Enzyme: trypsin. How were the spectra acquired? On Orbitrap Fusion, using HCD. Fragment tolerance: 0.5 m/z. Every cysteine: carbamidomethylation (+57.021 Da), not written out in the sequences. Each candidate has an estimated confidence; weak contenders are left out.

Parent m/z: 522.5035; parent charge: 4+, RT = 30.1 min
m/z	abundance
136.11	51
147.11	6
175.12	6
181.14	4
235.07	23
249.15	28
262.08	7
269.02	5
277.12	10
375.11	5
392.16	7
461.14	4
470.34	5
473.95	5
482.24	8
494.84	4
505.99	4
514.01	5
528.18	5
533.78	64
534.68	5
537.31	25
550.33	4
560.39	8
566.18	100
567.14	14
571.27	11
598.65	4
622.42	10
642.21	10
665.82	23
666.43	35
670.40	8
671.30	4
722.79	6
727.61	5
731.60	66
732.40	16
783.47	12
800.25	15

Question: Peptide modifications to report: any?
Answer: No, none to report.

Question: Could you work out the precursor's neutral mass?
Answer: Using (m/z − 1.00728) × 4, the mass is 2085.985 Da.

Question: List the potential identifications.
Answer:
1) YLDPHMSGSCTGHVTLRR: 99%

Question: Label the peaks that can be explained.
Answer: imm(Y) at 136.11, y1 at 175.12, a2 at 249.15, b2 at 277.12, b3 at 392.16, y8^2 at 470.34, b9^2 at 494.84, y14^3 at 533.78, y9^2 at 550.33, y15^3 at 566.18, y11^2 at 622.42, y17^3 at 642.21, y12^2 at 665.82, y13^2 at 731.60, y14^2 at 800.25